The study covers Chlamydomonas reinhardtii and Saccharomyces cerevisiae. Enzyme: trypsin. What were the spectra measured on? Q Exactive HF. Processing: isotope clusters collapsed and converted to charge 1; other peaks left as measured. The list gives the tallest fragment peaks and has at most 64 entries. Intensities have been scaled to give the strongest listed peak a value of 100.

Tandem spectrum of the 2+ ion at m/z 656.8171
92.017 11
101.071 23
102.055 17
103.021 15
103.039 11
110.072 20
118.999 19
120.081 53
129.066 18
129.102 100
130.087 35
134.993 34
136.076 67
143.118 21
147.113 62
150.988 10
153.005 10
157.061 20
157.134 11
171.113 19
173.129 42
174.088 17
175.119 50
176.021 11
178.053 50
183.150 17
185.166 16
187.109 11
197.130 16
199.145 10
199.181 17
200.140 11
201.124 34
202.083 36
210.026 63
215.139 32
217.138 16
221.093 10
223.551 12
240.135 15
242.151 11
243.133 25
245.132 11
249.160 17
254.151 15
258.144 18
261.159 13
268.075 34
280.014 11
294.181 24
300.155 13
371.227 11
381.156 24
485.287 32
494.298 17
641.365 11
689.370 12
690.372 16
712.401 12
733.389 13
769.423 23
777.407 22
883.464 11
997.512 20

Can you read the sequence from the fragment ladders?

At charge 2+, a precursor m/z of 656.8171 gives a neutral mass of 1311.620 Da.

Reading the y ions from the C-terminus, with water plus a proton (19.018) as the start:
y1 147.113: +128.095 = K
y2 294.181: +147.068 = F
y4 494.298: +200.117 = a gap (could be L/I + S, or T + V, in either order)
y5 641.365: +147.067 = F
y6 712.401: +71.036 = A
y7 769.423: +57.022 = G
y8 883.464: +114.041 = N
y? 997.512: +114.048 = tentatively N, or G + G
Whole peptide (MH+) minus the last y ion: 315.11 = a gap (could be E + W, in either order)

Putting the steps together: <315.11><114.048>NGAF<200.117>FK. This is not a full sequence.

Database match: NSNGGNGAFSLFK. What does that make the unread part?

- NSN: calculated 315.118, observed 315.11
- GG: calculated 114.043, observed 114.048
- SL: calculated 200.116, observed 200.117
Total: 1311.621 Da calculated, 1311.620 Da from the precursor.

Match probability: 0.99
Assignments: 129.102 [y1-H2O], 147.113 [y1], 120.081 [Imm-F], 202.083 [b2], 130.087 [y1-NH3], 294.181 [y2], 769.423 [y7], 997.512 [y10], 174.088 [a2], 494.298 [y4], 712.401 [y6], 883.464 [y8], 641.365 [y5]